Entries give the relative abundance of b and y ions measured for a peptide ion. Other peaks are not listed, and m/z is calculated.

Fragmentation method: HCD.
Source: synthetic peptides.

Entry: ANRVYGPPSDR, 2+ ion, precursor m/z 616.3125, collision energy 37
175.119,1000 [y1]
186.087,147 [b2]
290.146,29 [y2]
342.188,323 [b3]
379.701,59 [b7++]
441.257,88 [b4]
474.231,59 [y4]
523.773,59 [y9++]
571.283,265 [y5]
580.794,29 [y10++]
604.320,147 [b5]
628.305,441 [y6]
661.342,529 [b6]
758.394,59 [b7]
791.368,647 [y7]
890.437,382 [y8]
942.479,29 [b9]
1057.506,441 [b10]

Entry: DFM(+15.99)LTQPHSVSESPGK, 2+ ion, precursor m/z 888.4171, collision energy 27
147.113,40 [y1]
204.134,30 [y2]
263.103,50 [b2]
301.187,350 [y3]
388.219,160 [y4]
410.138,330 [b3]
512.757,20 [y10++]
517.262,20 [y5]
523.222,110 [b4]
604.294,120 [y6]
624.270,140 [b5]
627.310,30 [y12++]
683.852,50 [y13++]
703.362,60 [y7]
752.328,40 [b6]
757.369,120 [y14++]
790.394,110 [y8]
830.904,150 [y15++]
927.453,70 [y9]
986.440,60 [b8]
1024.506,1000 [y10]
1073.472,30 [b9]
1152.564,150 [y11]
1172.541,70 [b10]
1253.612,280 [y12]
1366.696,110 [y13]
1388.615,100 [b12]
1475.647,130 [b13]

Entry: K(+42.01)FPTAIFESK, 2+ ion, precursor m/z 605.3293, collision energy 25
234.145,20 [y2]
318.181,350 [b2]
446.742,140 [y8++]
510.256,30 [y4]
520.277,10 [y9++]
623.340,20 [y5]
694.377,20 [y6]
700.403,10 [b6]
795.425,20 [y7]
892.477,1000 [y8]
1039.546,30 [y9]

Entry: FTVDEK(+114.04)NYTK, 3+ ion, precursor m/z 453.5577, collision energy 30
147.113,420 [y1]
248.160,510 [y2]
249.123,510 [b2]
411.224,430 [y3]
448.727,50 [y6++]
463.219,150 [b4]
506.241,230 [y7++]
525.267,660 [y4]
555.775,160 [y8++]
592.261,50 [b5]
606.299,100 [y9++]
767.405,240 [y5]
896.447,280 [y6]
1011.474,1000 [y7]

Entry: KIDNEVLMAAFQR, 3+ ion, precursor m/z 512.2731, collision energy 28
175.119,70 [y1]
225.627,40 [y3++]
261.145,40 [y4++]
296.664,50 [y5++]
300.653,40 [b5++]
303.178,90 [y2]
350.187,110 [b6++]
357.213,20 [b3]
362.184,140 [y6++]
406.729,90 [b7++]
418.726,50 [y7++]
450.246,470 [y3]
471.256,20 [b4]
472.250,50 [b8++]
507.768,60 [b9++]
521.283,690 [y4]
592.320,1000 [y5]
600.299,450 [b5]
699.367,600 [b6]
723.361,650 [y6]
812.451,660 [b7]
836.445,220 [y7]
943.492,160 [b8]
1014.529,40 [b9]
1085.566,10 [b10]

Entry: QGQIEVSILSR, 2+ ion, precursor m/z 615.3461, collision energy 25
175.119,49 [y1]
186.087,98 [b2]
262.151,195 [y2]
314.146,317 [b3]
375.235,268 [y3]
427.230,122 [b4]
458.777,49 [y8++]
488.319,146 [y4]
522.806,73 [y9++]
556.273,73 [b5]
575.351,780 [y5]
655.341,49 [b6]
674.420,756 [y6]
803.462,1000 [y7]
916.546,512 [y8]
1044.605,73 [y9]
1101.626,98 [y10]

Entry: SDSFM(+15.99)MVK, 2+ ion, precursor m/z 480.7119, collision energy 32
147.113,510 [y1]
203.066,1000 [b2]
246.181,300 [y2]
290.098,110 [b3]
336.166,20 [y5++]
377.222,320 [y3]
379.682,60 [y6++]
524.257,540 [y4]
671.326,430 [y5]
758.358,1000 [y6]
873.384,160 [y7]

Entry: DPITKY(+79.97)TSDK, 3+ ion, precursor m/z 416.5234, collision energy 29
147.113,450 [y1]
213.087,230 [b2]
262.140,60 [y2]
349.172,210 [y3]
411.176,340 [y6++]
450.219,170 [y4]
461.700,1000 [y7++]
518.242,680 [y8++]
566.768,140 [y9++]
693.249,450 [y5]
821.344,220 [y6]
922.392,280 [y7]

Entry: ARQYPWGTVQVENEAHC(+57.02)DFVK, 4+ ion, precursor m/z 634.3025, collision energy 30
147.113,300 [y1]
246.181,100 [y2]
260.137,60 [b4++]
308.664,330 [b5++]
356.204,130 [b3]
393.250,110 [y3]
401.703,120 [b6++]
403.187,50 [y6++]
430.214,180 [b7++]
438.705,80 [y7++]
480.738,210 [b8++]
492.558,50 [y12+++]
503.227,30 [y8++]
508.277,80 [y4]
519.267,1000 [b4]
530.272,50 [b9++]
560.248,150 [y9++]
616.320,100 [b5]
624.769,340 [y10++]
668.307,130 [y5]
672.648,60 [y17+++]
674.304,470 [y11++]
738.333,560 [y12++]
787.867,280 [y13++]
802.399,330 [b6]
805.366,210 [y6]
829.900,70 [b14++]
838.391,150 [y14++]
859.421,280 [b7]
866.902,430 [y15++]
876.403,170 [y7]
959.941,80 [y16++]
960.469,390 [b8]
1005.446,70 [y8]
1059.537,80 [b9]
1119.489,140 [y9]
1248.531,150 [y10]
1347.600,60 [y11]
1475.658,40 [y12]

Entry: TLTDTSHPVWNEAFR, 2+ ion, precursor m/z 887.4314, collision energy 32
175.119,80 [y1]
215.139,120 [b2]
316.187,30 [b3]
322.187,20 [y2]
393.224,80 [y3]
431.214,30 [b4]
509.759,20 [y8++]
522.267,20 [y4]
532.261,30 [b5]
569.780,40 [b10++]
578.288,70 [y9++]
619.293,30 [b6]
621.804,20 [y10++]
636.310,60 [y5]
672.328,50 [y11++]
729.842,30 [y12++]
756.352,100 [b7]
780.365,130 [y13++]
822.389,130 [y6]
836.908,20 [y14++]
921.458,60 [y7]
952.473,30 [b9]
1018.510,1000 [y8]
1138.553,20 [b10]
1155.569,120 [y9]
1242.601,80 [y10]
1343.649,40 [y11]
1381.638,10 [b12]
1458.676,30 [y12]
1559.724,50 [y13]

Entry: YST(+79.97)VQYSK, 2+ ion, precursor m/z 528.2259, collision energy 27
147.113,190 [y1]
234.145,330 [y2]
251.103,650 [b2]
312.671,130 [y5++]
397.208,510 [y3]
432.117,220 [b3]
525.267,1000 [y4]
624.335,800 [y5]
659.244,70 [b5]
805.349,420 [y6]
892.381,900 [y7]